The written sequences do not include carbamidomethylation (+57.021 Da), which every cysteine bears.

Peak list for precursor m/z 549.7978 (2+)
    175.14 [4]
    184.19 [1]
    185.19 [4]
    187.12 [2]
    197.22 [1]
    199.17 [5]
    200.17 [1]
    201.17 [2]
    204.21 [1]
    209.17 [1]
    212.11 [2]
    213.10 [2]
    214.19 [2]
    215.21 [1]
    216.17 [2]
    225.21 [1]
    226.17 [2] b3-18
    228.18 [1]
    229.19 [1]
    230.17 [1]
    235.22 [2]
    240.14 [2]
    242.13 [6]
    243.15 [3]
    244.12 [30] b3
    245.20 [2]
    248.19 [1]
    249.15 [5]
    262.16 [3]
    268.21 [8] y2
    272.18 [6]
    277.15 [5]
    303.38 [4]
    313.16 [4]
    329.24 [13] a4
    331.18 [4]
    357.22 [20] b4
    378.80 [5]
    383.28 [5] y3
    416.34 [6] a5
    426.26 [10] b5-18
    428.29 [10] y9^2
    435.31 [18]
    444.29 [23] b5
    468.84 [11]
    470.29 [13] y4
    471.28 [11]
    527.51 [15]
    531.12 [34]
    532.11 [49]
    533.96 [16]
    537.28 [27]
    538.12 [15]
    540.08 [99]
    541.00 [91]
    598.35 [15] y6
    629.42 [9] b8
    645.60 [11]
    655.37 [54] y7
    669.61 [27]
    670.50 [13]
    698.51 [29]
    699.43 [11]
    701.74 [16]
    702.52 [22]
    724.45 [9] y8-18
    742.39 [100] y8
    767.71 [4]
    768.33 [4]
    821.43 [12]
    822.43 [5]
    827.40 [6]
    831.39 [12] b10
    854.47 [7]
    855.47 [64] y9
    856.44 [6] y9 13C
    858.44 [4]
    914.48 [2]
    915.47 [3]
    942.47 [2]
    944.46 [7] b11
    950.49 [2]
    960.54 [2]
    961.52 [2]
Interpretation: SGVISGGASDLK[+8.0142]
Match confidence: very strong, 99%
Alternatives: none in contention
Modifications: a heavy SILAC label on K12; Molecular formula: C39[13C]6H79N11[15N]2O18; Mass error: +0.2 ppm; Explained intensity: 39%; Bonds covered: 8 of 11; From protein: Structural maintenance of chromosomes protein 1A (SMC1A, Q14683); Residues: 649-660; Organism: Homo sapiens; Measured neutral mass: 1097.581 Da

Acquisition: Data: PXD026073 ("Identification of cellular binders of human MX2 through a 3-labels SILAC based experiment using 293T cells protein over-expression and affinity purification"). The sample derives from Homo sapiens. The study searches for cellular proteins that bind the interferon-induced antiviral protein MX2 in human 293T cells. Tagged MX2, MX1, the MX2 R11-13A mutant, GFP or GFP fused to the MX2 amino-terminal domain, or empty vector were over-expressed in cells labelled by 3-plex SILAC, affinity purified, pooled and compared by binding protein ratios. Proteolysis: trypsin. Acquired on LTQ Orbitrap Velos. Expect fragment mass errors of up to 0.5 m/z.